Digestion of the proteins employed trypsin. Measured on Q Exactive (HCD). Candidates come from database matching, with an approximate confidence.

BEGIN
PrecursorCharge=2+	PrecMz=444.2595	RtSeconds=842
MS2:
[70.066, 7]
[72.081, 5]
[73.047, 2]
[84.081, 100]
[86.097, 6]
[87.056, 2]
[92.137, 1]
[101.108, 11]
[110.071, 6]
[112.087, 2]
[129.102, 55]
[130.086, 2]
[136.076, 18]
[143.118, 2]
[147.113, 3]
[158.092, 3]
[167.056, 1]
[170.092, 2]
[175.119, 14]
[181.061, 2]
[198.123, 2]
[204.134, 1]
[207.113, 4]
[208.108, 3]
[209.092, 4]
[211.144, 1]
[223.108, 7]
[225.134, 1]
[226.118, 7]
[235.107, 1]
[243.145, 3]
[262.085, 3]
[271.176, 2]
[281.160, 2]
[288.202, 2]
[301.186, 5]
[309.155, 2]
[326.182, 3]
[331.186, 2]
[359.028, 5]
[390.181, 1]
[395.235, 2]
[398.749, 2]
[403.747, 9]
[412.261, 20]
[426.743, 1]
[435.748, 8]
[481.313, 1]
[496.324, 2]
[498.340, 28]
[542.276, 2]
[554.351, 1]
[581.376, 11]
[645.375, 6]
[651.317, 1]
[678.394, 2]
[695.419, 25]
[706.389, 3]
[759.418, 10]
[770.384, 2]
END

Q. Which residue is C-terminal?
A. Arginine [R].

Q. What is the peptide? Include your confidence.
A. KNM(ox)PLLR
Confidence: firm

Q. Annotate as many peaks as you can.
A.
m/z 70.066: immonium P
m/z 84.081: immonium K-17
m/z 86.097: immonium L/I
m/z 87.056: immonium N
m/z 101.108: a1
m/z 112.087: immonium R-17
m/z 158.092: y1-17
m/z 175.119: y1
m/z 225.134: b2-18
m/z 226.118: b2-17
m/z 243.145: b2
m/z 271.176: y2-17
m/z 288.202: y2
m/z 326.182: b3-64
m/z 390.181: b3
m/z 412.261: precursor-64^2
m/z 435.748: precursor-17^2
m/z 481.313: y4-17
m/z 498.340: y4
m/z 581.376: y5-64
m/z 645.375: y5
m/z 695.419: y6-64
m/z 759.418: y6

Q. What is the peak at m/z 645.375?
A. m/z: 645.375 | Ion: y5 | Description: the last 5 residues (MPLLR), charge 1+